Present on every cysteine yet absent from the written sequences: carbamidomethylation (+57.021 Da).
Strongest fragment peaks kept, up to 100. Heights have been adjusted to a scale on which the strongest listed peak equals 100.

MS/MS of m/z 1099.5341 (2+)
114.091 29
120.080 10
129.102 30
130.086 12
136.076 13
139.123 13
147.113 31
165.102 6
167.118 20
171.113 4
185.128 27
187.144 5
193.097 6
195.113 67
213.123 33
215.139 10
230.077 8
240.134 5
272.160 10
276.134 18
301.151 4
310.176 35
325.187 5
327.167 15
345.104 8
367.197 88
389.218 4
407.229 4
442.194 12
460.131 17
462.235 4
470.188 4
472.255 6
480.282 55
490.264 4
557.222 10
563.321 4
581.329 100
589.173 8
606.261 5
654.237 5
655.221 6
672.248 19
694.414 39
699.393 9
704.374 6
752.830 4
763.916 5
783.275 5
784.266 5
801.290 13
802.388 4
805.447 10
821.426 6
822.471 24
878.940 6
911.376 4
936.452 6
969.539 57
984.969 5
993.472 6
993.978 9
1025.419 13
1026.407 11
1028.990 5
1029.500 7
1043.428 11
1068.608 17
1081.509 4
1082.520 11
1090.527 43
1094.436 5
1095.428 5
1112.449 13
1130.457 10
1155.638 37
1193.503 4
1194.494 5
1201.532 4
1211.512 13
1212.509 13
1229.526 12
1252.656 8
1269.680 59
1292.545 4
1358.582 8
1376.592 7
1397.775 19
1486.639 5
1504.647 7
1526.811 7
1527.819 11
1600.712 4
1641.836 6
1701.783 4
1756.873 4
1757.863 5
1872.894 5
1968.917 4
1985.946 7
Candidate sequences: {"[+42.0106]-VANDDDEKNSVFQITLGYK": 0.55}
Observed mass: 2197.054 Da
Fragment annotation:
y1 147.113
y2 310.176
y3 367.197
y4 480.282
y5 581.329
y6 694.414
y7 822.471
y8 969.539
y9 1068.608
y10 1155.638
y11 1269.680
y12 1397.775
y12 2+ 699.393
y13 1526.811
y13 2+ 763.916
y14 1641.836
y14 2+ 821.426
y15 1756.873
y15 2+ 878.940
y16 2+ 936.452
y17 1985.946
y17 2+ 993.472
y18 2+ 1028.990
b2 213.123
b3 327.167
b4 442.194
b5 557.222
b6 672.248
b7 801.290
b9 1043.428
b10 1130.457
b11 1229.526
b12 1376.592
b13 1504.647
b13 2+ 752.830
y1-H2O 129.102
y1-NH3 130.086
y5-H2O 563.321
y7-NH3 805.447
y11-NH3 1252.656
y17-NH3 1968.917
y17-NH3 2+ 984.969
b2-H2O 195.113
b6-H2O 654.237
b6-NH3 655.221
b7-H2O 783.275
b7-NH3 784.266
b8-H2O 911.376
b9-H2O 1025.419
b9-NH3 1026.407
b10-H2O 1112.449
b11-H2O 1211.512
b11-NH3 1212.509
b11-H2O 2+ 606.261
b12-H2O 1358.582
b13-H2O 1486.639
b14-NH3 1600.712
a1 114.091
a2 185.128
a11 1201.532
parent-H2O 2+ 1090.527
internal LG 171.113
internal IT-CO 187.144
internal IT 215.139
internal ND 230.077
internal TLG 272.160
internal FQ 276.134
internal NSV 301.151
internal NDD 345.104
internal FQI 389.218
internal NDDD 460.131
internal SVFQ 462.235
internal FQIT 490.264
F immonium 120.080
Y immonium 136.076
y17 2+ iso1 993.978
y18 2+ iso1 1029.500
y13 iso1 1527.819
y15 iso1 1757.863

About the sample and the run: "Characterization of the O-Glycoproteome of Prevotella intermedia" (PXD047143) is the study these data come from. The sample derives from Prevotella intermedia ATCC 25611 = DSM 20706. Recorded for this sample: strain: ATCC 25611. Digest: trypsin. The instrument used was Orbitrap Fusion Lumos.